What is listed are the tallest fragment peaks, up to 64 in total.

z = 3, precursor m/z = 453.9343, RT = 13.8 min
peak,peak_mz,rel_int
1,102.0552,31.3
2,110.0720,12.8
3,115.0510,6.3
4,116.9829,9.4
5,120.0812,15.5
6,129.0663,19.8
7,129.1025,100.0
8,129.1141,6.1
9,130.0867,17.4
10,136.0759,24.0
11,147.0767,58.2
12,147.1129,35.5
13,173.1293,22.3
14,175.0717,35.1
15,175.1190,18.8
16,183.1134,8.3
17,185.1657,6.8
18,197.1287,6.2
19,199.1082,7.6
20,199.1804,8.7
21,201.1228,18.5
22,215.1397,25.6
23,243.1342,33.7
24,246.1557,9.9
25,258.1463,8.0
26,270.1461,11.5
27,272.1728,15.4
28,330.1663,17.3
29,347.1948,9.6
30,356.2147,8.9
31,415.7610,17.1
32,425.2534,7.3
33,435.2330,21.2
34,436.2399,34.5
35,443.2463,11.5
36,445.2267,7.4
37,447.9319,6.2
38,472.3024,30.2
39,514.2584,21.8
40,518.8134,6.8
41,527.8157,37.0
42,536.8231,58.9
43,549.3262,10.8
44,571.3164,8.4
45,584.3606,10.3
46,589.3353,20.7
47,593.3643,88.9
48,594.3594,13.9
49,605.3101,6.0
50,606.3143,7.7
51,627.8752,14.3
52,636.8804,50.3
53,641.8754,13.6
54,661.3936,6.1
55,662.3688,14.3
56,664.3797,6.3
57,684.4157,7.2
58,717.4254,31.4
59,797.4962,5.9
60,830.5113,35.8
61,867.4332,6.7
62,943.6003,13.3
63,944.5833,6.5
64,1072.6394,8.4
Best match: SSLEILKNKAEK
Confidence: 99%
Lower-ranked matches: none
PTMs: none
Chemical formula: C59H106N16O20
Matched intensity: 69%
Backbone bonds with an ion: 9 of 11
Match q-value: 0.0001
Protein: DNA-directed RNA polymerase subunit Rpo3 (rpoD, Q6LXM8)
Taxon: Methanococcus maripaludis
Measured neutral mass: 1358.781 Da
Fragment annotation:
mz,ion
102.0552,imm. E
129.1025,y(1)-H2O
130.0867,y(1)-NH3
147.0767,a(2)
147.1129,y(1)
173.1293,int(SL-CO)
175.0717,b(2)
183.1134,int(SL-H2O)
201.1228,int(SL)
215.1397,int(LE-CO)
243.1342,int(LE)
258.1463,y(2)-H2O
270.1461,b(3)-H2O
330.1663,y(3)-NH3
347.1948,y(3)
415.7610,y(7)(2+)
447.9319,prec-H2O(3+)
472.3024,y(8)(2+)
527.8157,y(9)-H2O(2+)
536.8231,y(9)(2+)
571.3164,y(5)-H2O
584.3606,y(10)-H2O(2+)
589.3353,y(5)
593.3643,y(10)(2+)
627.8752,y(11)-H2O(2+)
636.8804,y(11)(2+)
717.4254,y(6)
830.5113,y(7)
943.6003,y(8)
1072.6394,y(9)

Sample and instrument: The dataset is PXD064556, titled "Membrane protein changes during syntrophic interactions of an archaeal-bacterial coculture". The study's record names Nitratidesulfovibrio vulgaris str. Hildenborough and Methanococcus maripaludis S2. The study examines how membrane proteins change when the methanogenic archaeon Methanococcus maripaludis grows in syntrophic coculture with the bacterium Desulfovibrio vulgaris. Monocultures of each partner and cocultures were grown anaerobically in CCMA medium to stationary phase, in 5 biological replicates each, and analysed by label-free proteomics. Experimental condition: treatment: monoculture; material: whole cells; medium: CCMA medium, anaerobic, 37 °C; time: stationary phase. The proteins had been digested by trypsin. Peptides were fragmented with HCD and the spectra were recorded on Orbitrap Exploris 480.